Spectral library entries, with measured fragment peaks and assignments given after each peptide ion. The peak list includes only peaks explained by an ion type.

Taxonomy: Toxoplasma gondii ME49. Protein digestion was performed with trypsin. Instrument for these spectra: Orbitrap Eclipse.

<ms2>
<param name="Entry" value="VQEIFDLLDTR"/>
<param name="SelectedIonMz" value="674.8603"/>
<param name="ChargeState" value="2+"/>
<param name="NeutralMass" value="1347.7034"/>
<Mz>101.0707 120.0809 175.1185 211.1073 228.1349 276.1672 357.1784 617.3600 732.3817 879.4609 992.5439 1121.5853 1232.6068</Mz>
<relInt>8 16 11 12 40 42 37 25 16 56 42 100 14</relInt>
<annotation>"Q immonium" "F immonium" "y1" "b2-NH3" "b2" "y2" "b3" "y5" "y6" "y7" "y8" "y9" "y10-NH3"</annotation>
</ms2>
P(correct): 99%

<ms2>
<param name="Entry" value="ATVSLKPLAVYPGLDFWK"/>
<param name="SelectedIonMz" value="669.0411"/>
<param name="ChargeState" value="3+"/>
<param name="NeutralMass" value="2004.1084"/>
<Mz>120.0802 129.1014 136.0750 147.1122 155.0807 159.0908 254.1494 282.1807 333.1919 381.2500 383.1925 410.2765 431.7264 454.2658 480.2607 513.2566 530.2607 595.2864 708.3722 716.3395 765.3936 862.4456 881.5455 980.6140 1025.5112 1143.6768 1405.7484</Mz>
<relInt>6 17 73 6 7 5 7 9 9 7 18 8 45 9 12 6 9 8 6 6 28 100 32 36 15 5 8</relInt>
<annotation>"F immonium" "y1-H2O" "Y immonium" "y1" "b2-H2O" "W immonium" "b3-H2O" "internal PLA" "y2" "internal PLAV" "internal PGLD" "internal KPLA" "y7++" "b5-H2O" "y3" "y8++" "internal PGLDF" "y4" "y5" "internal PGLDFW" "y6" "y7" "b9" "b10" "y8" "b11" "y12"</annotation>
</ms2>
P(correct): 99%

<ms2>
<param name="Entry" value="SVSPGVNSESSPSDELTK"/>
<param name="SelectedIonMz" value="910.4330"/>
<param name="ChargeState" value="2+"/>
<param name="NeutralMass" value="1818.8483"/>
<Mz>129.1022 147.1129 159.1130 187.1080 242.1141 248.1611 254.1507 274.1403 341.1834 361.2458 368.1942 429.1632 455.2262 490.2891 542.2498 584.2685 773.8671 789.3999 876.4333 877.4334 963.4643 964.4662 1092.5046 1179.5366 1276.5654 1293.5793</Mz>
<relInt>24 21 51 46 53 41 42 20 25 22 38 22 18 33 20 16 36 100 36 37 71 84 28 43 27 63</relInt>
<annotation>"y1-H2O" "y1" "a2" "b2" "internal SPG" "y2" "internal PGV" "b3" "internal VSPG" "y3" "internal PGVN" "internal PSDE" "internal PGVNS" "y4" "internal PSDEL" "internal PGVNSE" "y15++" "y7" "y8" "y8 isotope" "y9" "y9 isotope" "y10" "y11" "y12-NH3" "y12"</annotation>
</ms2>
P(correct): 99%

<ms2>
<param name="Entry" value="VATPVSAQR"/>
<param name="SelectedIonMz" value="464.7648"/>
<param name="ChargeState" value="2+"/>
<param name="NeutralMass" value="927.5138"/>
<Mz>84.0443 143.1180 153.1023 169.1336 171.1129 173.0922 175.1191 181.0973 197.1286 199.1079 272.1608 280.1659 298.1767 320.1827 329.1882 370.7069 374.2152 379.7123 406.2256 455.7602 461.2476 560.3157 639.3575 640.3406 657.3683 758.4156 811.4424 829.4522</Mz>
<relInt>7 18 4 15 42 5 7 6 7 3 9 4 2 2 45 18 6 10 16 3 54 33 2 4 100 22 3 12</relInt>
<annotation>"Q-NH3 immonium" "a2" "b2-H2O" "internal PV-CO" "b2" "internal AT" "y1" "internal TP-H2O" "internal PV" "internal TP" "b3" "internal TPV-H2O" "internal TPV" "y6-H2O++" "y6++" "y7-H2O++" "y3" "y7++" "y8-H2O++" "prec-H2O++" "y4" "y5" "y6-H2O" "y6-NH3" "y6" "y7" "y8-H2O" "y8"</annotation>
</ms2>
P(correct): 99%

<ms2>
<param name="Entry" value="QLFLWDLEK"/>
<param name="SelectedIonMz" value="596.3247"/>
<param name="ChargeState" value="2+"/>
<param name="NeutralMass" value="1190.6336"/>
<Mz>86.0960 101.0707 120.0804 129.1018 130.0857 147.1126 159.0916 214.1550 224.1396 233.1650 242.1500 258.1453 261.1599 276.1569 302.1128 371.2083 372.1900 389.2348 415.1981 484.2922 504.2668 528.2808 544.2450 562.2673 587.3206 690.3478 785.3990 803.4324 898.4893 950.4996 1027.5367 1063.5896</Mz>
<relInt>32 6 73 16 14 23 14 47 21 17 12 15 10 11 11 17 21 22 17 10 41 7 8 9 67 100 34 62 9 79 12 8</relInt>
<annotation>"L/I immonium" "a1" "F immonium" "y1-H2O" "y1-NH3" "y1" "W immonium" "a2" "b2-H2O" "internal LF-CO" "b2" "y2-H2O" "internal LF" "y2" "internal WD" "b3-H2O" "b3-NH3" "y3" "internal LWD" "b4-H2O" "y4" "internal LWDL" "internal WDLE" "internal FLWD" "prec-H2O++" "y5" "b6-H2O" "y6" "b7-H2O" "y7" "b8-H2O" "y8"</annotation>
</ms2>
P(correct): 99%